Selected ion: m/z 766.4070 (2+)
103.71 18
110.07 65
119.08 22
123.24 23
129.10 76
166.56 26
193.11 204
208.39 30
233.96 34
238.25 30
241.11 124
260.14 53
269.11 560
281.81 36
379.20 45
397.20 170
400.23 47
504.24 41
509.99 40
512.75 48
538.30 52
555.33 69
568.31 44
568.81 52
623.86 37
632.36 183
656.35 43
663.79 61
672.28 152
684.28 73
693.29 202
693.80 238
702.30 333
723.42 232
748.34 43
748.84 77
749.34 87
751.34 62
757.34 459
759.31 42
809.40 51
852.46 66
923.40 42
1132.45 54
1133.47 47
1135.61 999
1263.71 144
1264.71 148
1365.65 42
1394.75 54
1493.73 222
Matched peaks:
- y5, 555.33
- y7, 723.42
- y8, 852.46
- y11, 1135.61
- y11²⁺, 568.31
- y12, 1263.71
- y12²⁺, 632.36
- y13, 1394.75
- b2, 269.11
- b3, 397.20
- b7, 809.40
- y5-NH3, 538.30
- b3-H2O, 379.20
- a2, 241.11
- int MK, 260.14
- imm H, 110.07
- y11²⁺ isotope, 568.81
- y12 isotope, 1264.71
ID: HMKPSVEPAPPVSR
Posterior probability: 0.90
Modified residues: none; Theoretical neutral mass: 1530.7977 Da; Precursor mass error: +1.2 ppm; Explained intensity: 51%; Backbone bonds with an ion: 6 of 13; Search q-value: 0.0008; Protein's organism: Homo sapiens

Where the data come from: Sample origin: Homo sapiens. Sample details: strain: HepG2; material: cell lysate; extract: biotinylated RNA probe streptavidin pull-down; fraction: gel band 07. Proteolysis was carried out with trypsin. The peptides were measured on Orbitrap Fusion Lumos.